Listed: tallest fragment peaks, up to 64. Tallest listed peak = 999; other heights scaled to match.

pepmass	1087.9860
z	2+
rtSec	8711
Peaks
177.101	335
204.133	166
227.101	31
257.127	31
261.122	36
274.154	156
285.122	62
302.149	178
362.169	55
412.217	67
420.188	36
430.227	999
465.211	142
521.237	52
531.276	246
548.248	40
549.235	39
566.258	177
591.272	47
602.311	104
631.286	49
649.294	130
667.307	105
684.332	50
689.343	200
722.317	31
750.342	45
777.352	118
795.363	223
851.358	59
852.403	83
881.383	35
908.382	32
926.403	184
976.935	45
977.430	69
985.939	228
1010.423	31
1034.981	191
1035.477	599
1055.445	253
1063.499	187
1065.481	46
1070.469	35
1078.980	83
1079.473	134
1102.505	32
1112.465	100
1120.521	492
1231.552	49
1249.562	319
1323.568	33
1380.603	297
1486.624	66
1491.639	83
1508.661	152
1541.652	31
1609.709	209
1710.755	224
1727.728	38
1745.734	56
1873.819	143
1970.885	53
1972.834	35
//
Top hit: (+57.02)-FPYTTQMEGPNYSATPEGK
Certainty: moderate, 65%
Identified fragments: {"y2": 204.133, "y4": 430.227, "y5": 531.276, "y6": 602.311, "y7": 689.343, "y8": 852.403, "y10": 1063.499, "y11": 1120.521, "y12": 1249.562, "y13": 1380.603, "y14": 1508.661, "y15": 1609.709, "y16": 1710.755, "y17": 1873.819, "y18": 1970.885, "y18^2": 985.939, "b2": 302.149, "b3": 465.211, "b4": 566.258, "b5": 667.307, "b6": 795.363, "b7": 926.403, "b8": 1055.445, "b9": 1112.465, "b11": 1323.568, "b12": 1486.624, "b15": 1745.734, "y4-H2O": 412.217, "y11-H2O": 1102.505, "y12-H2O": 1231.552, "y14-NH3": 1491.639, "y18-H2O^2": 976.935, "y18-NH3^2": 977.430, "b4-H2O": 548.248, "b5-H2O": 649.294, "b6-H2O": 777.352, "b15-H2O": 1727.728, "a1": 177.101, "a2": 274.154, "parent-H2O^2": 1078.980, "parent-NH3^2": 1079.473, "int PE": 227.101, "int PY": 261.122, "int PYT": 362.169, "int PYTTQ": 591.272, "int PYTTQM": 722.317}

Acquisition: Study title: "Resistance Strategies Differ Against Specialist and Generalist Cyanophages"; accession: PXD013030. Experimental condition: organism: Synechococcus; treatment: cyanophage infection. Protein cleavage by trypsin. Mass spectrometer: Q Exactive. Fragmentation method: HCD.